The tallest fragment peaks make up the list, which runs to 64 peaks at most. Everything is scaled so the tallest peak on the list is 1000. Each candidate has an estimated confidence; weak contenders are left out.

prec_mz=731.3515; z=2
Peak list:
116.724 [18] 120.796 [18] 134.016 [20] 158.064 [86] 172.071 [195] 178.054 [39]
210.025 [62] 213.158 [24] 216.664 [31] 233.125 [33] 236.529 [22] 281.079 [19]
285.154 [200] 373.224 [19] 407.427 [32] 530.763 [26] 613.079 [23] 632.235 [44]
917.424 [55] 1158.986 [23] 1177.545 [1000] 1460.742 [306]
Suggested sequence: NGIPYLNQEEER
Assignment confidence: 90%
Mods: none; Chemical formula: C62H96N18O23; Monoisotopic mass: 1460.6896 Da; Error: -0.8 ppm; Bonds covered: 3 of 11; Protein match: Poly(A)-specific ribonuclease PARN (PARN, O95453); Species: Homo sapiens; Neutral mass: 1460.688 Da
Assigned peaks: 1177.55 (y9); 285.15 (b3); 172.07 (b2); 917.42 (y7)

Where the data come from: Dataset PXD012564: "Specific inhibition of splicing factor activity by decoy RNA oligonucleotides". Derived from Homo sapiens. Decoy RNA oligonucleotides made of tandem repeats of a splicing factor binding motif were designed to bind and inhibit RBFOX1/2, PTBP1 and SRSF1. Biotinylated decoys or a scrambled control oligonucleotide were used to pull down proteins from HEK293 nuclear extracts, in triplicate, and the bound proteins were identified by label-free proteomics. Sample conditions: strain: HEK293; material: nuclear extract; extract: biotinylated RNA oligonucleotide pull-down. Digestion was done with trypsin. Spectrometer: Q Exactive. Processing: isotope clusters collapsed and converted to charge 1; other peaks left as measured.